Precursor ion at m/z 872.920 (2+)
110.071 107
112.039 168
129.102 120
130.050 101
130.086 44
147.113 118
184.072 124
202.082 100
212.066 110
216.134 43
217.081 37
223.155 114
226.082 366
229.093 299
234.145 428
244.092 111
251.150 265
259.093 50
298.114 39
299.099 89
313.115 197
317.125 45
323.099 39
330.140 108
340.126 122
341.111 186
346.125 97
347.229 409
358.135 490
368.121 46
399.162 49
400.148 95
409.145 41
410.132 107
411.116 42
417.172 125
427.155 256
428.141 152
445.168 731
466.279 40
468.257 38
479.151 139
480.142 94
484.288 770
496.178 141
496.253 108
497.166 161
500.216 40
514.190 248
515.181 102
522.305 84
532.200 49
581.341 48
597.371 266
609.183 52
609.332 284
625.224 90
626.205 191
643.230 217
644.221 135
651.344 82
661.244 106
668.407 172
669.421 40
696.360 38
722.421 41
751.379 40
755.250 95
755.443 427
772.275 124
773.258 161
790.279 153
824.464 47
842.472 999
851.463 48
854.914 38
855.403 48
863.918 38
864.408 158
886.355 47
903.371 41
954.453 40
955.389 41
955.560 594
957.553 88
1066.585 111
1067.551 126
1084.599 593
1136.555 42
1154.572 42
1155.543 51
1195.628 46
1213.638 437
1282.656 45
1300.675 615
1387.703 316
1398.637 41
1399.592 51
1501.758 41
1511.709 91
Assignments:
110.071 H immonium
129.102 y1-H2O
130.050 b1
130.086 y1-NH3
147.113 y1
184.072 int NS-H2O
202.082 int NS
216.134 y2-H2O
217.081 int SE
223.155 int LH-CO
226.082 b2-H2O
229.093 int NN
234.145 y2
244.092 b2
251.150 int LH
259.093 int EE
330.140 a3
340.126 b3-H2O
341.111 b3-NH3
346.125 int SEE
347.229 y3
358.135 b3
417.172 a4
427.155 b4-H2O
428.141 b4-NH3
445.168 b4
466.279 y4-H2O
484.288 y4
514.190 b5-H2O
532.200 b5
597.371 y5
643.230 b6-H2O
644.221 b6-NH3
661.244 b6
668.407 y6
751.379 y14 2+
755.443 y7
772.275 b7-H2O
773.258 b7-NH3
790.279 b7
824.464 y8-H2O
842.472 y8
863.918 prec-H2O 2+
864.408 prec-NH3 2+
903.371 b8
955.560 y9
1066.585 y10-H2O
1084.599 y10
1195.628 y11-H2O
1213.638 y11
1282.656 y12-H2O
1300.675 y12
1387.703 y13
1501.758 y14
1511.709 b14
Peptide: [Acetyl]-SNNSSEELSSALHLSK
Reliability: confident
Molecular formula: C71H117N21O30 | Theoretical neutral mass: 1743.8275 Da | Share of listed intensity explained: 77% | Source protein: N-terminal EF-hand calcium-binding protein 1 (NECAB1, Q8N987) | Position in protein: 11-26 | Neutral mass: 1743.825 Da | Order not fixed by the main ion series: none

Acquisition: Organism(s): Homo sapiens. Peptide fragmentation: HCD.